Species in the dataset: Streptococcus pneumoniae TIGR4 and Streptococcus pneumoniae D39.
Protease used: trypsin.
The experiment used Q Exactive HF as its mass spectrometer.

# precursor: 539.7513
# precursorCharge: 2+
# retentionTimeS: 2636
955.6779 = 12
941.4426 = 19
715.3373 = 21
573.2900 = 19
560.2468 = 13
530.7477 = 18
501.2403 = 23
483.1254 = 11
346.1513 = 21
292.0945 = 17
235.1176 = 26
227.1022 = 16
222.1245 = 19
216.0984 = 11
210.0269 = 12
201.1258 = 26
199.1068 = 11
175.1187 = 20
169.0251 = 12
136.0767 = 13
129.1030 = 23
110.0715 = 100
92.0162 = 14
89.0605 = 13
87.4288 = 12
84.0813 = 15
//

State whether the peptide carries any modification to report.
The answer is no.

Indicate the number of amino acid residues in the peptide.
8 residues in total.

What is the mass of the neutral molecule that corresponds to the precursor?
Neutral mass: 1077.488 Da; formula: (m/z − 1.00728) × 2.

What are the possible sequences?
HPEVDYYR
Confidence in the match: high

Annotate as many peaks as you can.
110.0715 -> imm. H, 136.0767 -> imm. Y, 175.1187 -> y1, 199.1068 -> internal-PE-CO, 227.1022 -> internal-PE, 235.1176 -> b2, 346.1513 -> b3-H2O, 501.2403 -> y3, 530.7477 -> parent-H2O²⁺, 560.2468 -> b5-H2O, 715.3373 -> y5, 941.4426 -> y7

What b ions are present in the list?
b2.